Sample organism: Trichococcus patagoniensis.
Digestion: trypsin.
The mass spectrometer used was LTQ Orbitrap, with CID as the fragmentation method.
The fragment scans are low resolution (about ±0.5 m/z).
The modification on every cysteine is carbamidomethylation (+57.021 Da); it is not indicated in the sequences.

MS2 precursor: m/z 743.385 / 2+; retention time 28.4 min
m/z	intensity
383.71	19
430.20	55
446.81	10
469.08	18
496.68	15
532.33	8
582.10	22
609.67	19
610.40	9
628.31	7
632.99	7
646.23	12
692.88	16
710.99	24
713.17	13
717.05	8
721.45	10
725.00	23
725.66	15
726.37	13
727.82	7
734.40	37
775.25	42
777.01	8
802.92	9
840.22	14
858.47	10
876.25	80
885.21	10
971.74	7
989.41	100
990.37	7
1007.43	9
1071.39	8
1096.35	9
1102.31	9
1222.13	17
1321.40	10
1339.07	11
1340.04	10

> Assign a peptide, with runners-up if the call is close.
{"YGYILTENGTGAVK": "99%"}

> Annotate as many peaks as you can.
989.41 [y10], 876.25 [y9], 775.25 [y8], 734.40 [p-H2O++], 582.10 [a5], 469.08 [a4], 840.22 [b7], 646.23 [y7], 1321.40 [b13-H2O], 1102.31 [y11], 532.33 [y6], 990.37 [y10 M+1], 628.31 [y7-H2O], 632.99 [y12++]

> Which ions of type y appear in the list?
y6, y7, y8, y9, y10, y11 and y12.

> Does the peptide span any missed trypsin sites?
No missed cleavages.